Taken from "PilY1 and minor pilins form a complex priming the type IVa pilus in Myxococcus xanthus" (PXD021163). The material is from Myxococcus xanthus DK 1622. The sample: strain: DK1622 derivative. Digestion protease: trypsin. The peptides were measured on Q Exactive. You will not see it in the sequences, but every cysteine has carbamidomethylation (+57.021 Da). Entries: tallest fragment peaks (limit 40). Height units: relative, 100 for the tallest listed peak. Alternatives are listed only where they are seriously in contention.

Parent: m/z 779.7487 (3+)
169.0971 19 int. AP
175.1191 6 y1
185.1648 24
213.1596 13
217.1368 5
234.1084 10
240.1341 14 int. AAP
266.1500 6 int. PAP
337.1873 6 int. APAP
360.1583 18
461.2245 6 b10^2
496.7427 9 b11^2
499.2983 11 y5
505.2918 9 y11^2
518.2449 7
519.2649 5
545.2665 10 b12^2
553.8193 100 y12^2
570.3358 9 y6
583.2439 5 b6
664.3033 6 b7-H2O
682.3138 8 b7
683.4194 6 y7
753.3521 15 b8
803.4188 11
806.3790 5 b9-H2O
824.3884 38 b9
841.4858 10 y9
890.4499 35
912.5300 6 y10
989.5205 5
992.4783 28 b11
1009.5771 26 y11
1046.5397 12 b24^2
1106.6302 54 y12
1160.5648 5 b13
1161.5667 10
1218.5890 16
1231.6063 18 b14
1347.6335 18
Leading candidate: ASAEHSVAAPAPAAPPASALAGPVAR (very high)
Modified residues: none | Molecular formula: C102H165N31O32 | Calculated monoisotopic mass: 2336.2237 Da | Share of listed intensity explained: 72% | Backbone bonds with an ion: 17 of 25 | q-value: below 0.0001 | From protein: von Willebrand factor type A domain protein (MXAN_3574, Q1D6F9) | Location: 65-90 | Organism: Myxococcus xanthus | Measured neutral mass: 2336.224 Da | Stretches of unproven order: A1-S6, S18-A19, G22-V24